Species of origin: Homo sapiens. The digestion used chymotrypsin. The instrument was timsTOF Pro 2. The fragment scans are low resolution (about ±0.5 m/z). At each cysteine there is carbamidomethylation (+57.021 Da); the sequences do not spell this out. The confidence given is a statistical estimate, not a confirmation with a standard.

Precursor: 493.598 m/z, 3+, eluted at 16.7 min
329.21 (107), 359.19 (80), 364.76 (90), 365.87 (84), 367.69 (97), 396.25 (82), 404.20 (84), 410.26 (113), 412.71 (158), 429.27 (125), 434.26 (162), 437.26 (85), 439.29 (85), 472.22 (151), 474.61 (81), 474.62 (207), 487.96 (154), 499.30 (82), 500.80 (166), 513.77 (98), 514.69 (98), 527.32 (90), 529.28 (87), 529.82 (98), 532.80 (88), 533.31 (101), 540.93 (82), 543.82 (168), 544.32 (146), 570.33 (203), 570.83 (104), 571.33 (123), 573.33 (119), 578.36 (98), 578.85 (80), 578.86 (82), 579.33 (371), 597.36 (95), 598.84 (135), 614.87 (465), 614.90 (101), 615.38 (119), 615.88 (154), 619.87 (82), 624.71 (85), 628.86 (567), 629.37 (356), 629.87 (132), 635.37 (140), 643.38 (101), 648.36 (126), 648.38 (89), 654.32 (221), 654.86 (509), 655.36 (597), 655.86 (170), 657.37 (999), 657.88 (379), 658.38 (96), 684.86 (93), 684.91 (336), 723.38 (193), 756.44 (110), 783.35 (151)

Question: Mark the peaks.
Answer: 723.38: y7, 533.31: y10++, 597.36: y11++, 654.86: y12++, 529.28: b5, 756.44: b7, 543.82: b10++, 579.33: b11++, 628.86: b12++, 657.37: b6 or b13++

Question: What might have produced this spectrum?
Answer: GIDKDKVDKSAVGF (prob. 99%)

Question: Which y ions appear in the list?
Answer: y7, y10, y11 and y12.